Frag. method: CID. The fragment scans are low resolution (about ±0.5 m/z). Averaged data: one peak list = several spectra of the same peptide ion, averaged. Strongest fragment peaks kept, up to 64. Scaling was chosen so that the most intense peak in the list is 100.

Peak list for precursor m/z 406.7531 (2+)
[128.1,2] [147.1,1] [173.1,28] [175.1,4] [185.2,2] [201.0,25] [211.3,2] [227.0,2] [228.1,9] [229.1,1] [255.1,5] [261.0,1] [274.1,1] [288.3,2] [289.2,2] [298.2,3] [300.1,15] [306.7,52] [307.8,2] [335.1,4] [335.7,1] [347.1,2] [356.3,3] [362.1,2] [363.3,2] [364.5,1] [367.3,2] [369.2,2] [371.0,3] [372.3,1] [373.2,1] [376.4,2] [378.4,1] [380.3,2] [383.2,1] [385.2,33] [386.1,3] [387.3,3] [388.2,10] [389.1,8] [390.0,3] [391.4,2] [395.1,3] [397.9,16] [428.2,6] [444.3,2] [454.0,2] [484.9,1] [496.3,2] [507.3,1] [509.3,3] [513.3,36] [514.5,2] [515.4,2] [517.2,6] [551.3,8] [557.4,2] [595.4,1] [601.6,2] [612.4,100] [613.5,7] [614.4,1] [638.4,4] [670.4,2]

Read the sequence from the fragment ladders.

Taking the precursor at m/z 406.7531 with its charge of 2+, we get a neutral mass of 811.492 Da.

y series (read from the C-terminus; start 19.018, water plus a proton):
y1 175.1: +156.1 = R
y2 288.3: +113.2 = L/I
y3 385.2: +96.9 = P
y4 513.3: +128.1 = K/Q
y5 612.4: +99.1 = V
Gap from the last y ion to MH+: 200.1 = possibly A + E, or C + P, or L/I + S, or T + V

b ions, from the N-terminus, starting at a proton (1.007):
b2 201.0: +200.0 = possibly A + E, or C + P, or L/I + S, or T + V
b3 300.1: +99.1 = V
b4 428.2: +128.1 = K/Q
b6 638.4: +210.2 = possibly L/I + P
Subtracting water and the last b ion from MH+: 156.1 = R

Putting the steps together: (200.0 Da)V(K/Q)PLR. This is not a full sequence. Any L could be I.

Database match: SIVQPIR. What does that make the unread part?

Gap 200.0 -> SI (200.116)
The peptide's calculated mass is 811.492 Da.

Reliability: almost certain
Annotation: 173.1 (a2), 175.1 (y1), 201.0 (b2), 288.3 (y2), 300.1 (b3), 306.7 (y5^2), 385.2 (y3), 386.1 (y3 isotope), 397.9 (parent-H2O^2), 428.2 (b4), 513.3 (y4), 612.4 (y5), 613.5 (y5 isotope), 638.4 (b6)